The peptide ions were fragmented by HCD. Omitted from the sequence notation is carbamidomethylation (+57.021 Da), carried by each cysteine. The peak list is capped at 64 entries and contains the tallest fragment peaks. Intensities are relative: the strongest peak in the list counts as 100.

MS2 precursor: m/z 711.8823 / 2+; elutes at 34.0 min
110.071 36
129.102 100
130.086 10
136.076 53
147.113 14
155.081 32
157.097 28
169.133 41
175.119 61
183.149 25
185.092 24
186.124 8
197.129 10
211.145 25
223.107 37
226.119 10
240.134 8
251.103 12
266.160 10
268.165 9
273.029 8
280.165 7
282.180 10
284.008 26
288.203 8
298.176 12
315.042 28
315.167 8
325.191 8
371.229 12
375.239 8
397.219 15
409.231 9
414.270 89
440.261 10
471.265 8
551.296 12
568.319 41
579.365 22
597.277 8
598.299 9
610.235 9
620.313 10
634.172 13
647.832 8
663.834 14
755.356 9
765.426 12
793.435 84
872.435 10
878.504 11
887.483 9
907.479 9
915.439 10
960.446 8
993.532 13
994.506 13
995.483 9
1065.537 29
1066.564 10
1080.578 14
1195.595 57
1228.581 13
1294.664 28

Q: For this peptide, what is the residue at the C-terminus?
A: Arginine (R)

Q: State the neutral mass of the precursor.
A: Subtract 1.00728 from the m/z and multiply the result by 2: 1421.750 Da.

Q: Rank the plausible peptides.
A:
  KVDSDLADYKLR (near certain, 99%)

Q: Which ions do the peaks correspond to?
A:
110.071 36 none
129.102 100 none
130.086 10 none
136.076 53 imm(Y)
147.113 14 none
155.081 32 none
157.097 28 none
169.133 41 none
175.119 61 y1
183.149 25 none
185.092 24 none
186.124 8 none
197.129 10 none
211.145 25 b2-17
223.107 37 none
226.119 10 none
240.134 8 none
251.103 12 none
266.160 10 none
268.165 9 none
273.029 8 none
280.165 7 none
282.180 10 none
284.008 26 none
288.203 8 y2
298.176 12 none
315.042 28 none
315.167 8 none
325.191 8 b3-18
371.229 12 none
375.239 8 none
397.219 15 none
409.231 9 none
414.270 89 none
440.261 10 none
471.265 8 none
551.296 12 none
568.319 41 none
579.365 22 y4
597.277 8 none
598.299 9 y10^2
610.235 9 none
620.313 10 none
634.172 13 none
647.832 8 y11^2
663.834 14 none
755.356 9 none
765.426 12 y6
793.435 84 none
872.435 10 none
878.504 11 y7
887.483 9 none
907.479 9 none
915.439 10 none
960.446 8 none
993.532 13 y8
994.506 13 none
995.483 9 none
1065.537 29 none
1066.564 10 none
1080.578 14 y9
1195.595 57 y10
1228.581 13 none
1294.664 28 y11

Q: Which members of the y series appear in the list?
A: y1, y2, y4, y6, y7, y8, y9, y10 and y11.

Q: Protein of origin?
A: Phosphatidylinositol polyphosphate 5-phosphatase type IV (INPP5E, Q9NRR6), residues 211 to 222.

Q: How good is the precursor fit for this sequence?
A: Theoretical m/z = 711.8830, thus error = -1.0 ppm.

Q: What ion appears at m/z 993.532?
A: Assignment for m/z 993.532: y8, i.e. the last 8 residues (DLADYKLR), charge 1+.